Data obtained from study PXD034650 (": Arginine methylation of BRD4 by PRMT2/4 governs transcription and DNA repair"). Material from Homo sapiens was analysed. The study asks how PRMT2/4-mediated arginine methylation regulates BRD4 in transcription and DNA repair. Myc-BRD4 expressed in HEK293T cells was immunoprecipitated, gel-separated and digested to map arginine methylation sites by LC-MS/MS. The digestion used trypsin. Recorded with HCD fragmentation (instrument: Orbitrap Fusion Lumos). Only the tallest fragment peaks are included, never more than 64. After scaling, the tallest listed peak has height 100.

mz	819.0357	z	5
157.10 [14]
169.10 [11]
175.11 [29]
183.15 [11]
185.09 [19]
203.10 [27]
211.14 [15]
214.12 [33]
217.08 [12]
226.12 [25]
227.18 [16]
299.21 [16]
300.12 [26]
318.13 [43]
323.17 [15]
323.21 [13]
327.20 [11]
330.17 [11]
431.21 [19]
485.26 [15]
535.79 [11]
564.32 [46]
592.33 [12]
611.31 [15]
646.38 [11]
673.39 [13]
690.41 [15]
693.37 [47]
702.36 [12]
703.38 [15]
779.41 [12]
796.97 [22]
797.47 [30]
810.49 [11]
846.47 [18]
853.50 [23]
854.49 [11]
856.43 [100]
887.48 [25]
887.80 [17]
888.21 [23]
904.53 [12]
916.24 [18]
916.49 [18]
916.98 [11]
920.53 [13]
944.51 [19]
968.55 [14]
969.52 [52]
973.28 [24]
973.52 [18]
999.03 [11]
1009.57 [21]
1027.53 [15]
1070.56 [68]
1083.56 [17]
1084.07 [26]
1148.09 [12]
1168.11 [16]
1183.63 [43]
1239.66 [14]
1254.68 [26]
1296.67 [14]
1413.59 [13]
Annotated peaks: 564.32 y5+, 693.37 y6+, 856.43 y7+, 969.52 y8+, 485.26 y8++, 1070.56 y9+, 535.79 y9++, 592.33 y10++, 1254.68 y11+, 203.10 b2+, 318.13 b3+, 431.21 b4+, 185.09 b2-H2O+, 300.12 b3-H2O+, 175.11 a2+, 217.08 internal TD, 227.18 internal LL, 327.20 internal TKP, 330.17 internal TDL
Likeliest peptide: TTDLLTDWEKTKPVTGNLRPEEALQALTIYEGKFGR
Probability: 0.90
Chemical formula: C183H292N48O58
Error: +1.1 ppm
Intensity explained: 43%
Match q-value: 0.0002
From protein: Cytoplasmic dynein 1 heavy chain 1 (DYNC1H1, Q14204)
Protein positions: 1254-1289
Species: Homo sapiens
Observed mass: 4090.142 Da